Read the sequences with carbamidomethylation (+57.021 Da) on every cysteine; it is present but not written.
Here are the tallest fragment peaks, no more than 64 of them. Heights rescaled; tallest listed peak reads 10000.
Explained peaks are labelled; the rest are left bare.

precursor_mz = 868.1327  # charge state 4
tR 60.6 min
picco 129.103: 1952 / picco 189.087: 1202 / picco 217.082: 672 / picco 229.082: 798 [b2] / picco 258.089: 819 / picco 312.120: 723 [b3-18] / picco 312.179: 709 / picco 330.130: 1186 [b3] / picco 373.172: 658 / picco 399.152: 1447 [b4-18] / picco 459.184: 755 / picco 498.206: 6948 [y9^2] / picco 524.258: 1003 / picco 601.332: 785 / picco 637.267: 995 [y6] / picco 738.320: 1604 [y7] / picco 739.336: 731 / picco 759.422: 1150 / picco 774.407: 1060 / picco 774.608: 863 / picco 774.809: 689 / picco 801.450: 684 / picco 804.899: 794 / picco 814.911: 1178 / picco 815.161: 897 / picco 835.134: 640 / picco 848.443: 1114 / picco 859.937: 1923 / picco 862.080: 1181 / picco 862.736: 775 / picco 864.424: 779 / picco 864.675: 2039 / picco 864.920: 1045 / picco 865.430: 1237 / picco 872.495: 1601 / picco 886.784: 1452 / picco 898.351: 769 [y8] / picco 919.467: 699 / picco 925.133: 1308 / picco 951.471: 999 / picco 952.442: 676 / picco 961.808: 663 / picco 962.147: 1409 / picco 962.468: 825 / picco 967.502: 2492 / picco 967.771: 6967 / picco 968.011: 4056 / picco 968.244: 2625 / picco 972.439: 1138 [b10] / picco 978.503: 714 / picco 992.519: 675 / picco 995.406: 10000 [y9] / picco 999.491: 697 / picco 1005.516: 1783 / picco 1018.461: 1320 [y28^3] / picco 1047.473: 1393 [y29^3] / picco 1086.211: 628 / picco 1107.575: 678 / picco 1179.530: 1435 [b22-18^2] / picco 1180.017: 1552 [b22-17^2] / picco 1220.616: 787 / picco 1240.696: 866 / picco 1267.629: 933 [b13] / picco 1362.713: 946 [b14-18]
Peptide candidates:
1. [Acetyl]-ADTSGGDAVRPVVICDNKCGCTVPCTGGSTCR, good, 90%
Formula: C135H225N45O52S5 | Calculated monoisotopic mass: 3468.4949 Da | Precursor mass error: +2.0 ppm | Bond coverage: 9 of 31 | Neutral mass: 3468.502 Da | Residues whose order the peaks leave open: A1-D2, G5-R10, P11-V13, I14-V23, G27-R32
Probably mixed in: LAQGPGEKPSAAPSAPSAIASLPAQASK (3+), giving y6 at 601.33; y8 at 801.45; b12 at 1107.58; y13 at 1240.70

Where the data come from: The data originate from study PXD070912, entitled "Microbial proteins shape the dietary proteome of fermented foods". Conditions of this sample: material: tempeh; extract: SDS lysate, S-Trap tryptic peptides. enzyme=trypsin. Spectra were recorded on Orbitrap Exploris 480 using HCD fragmentation.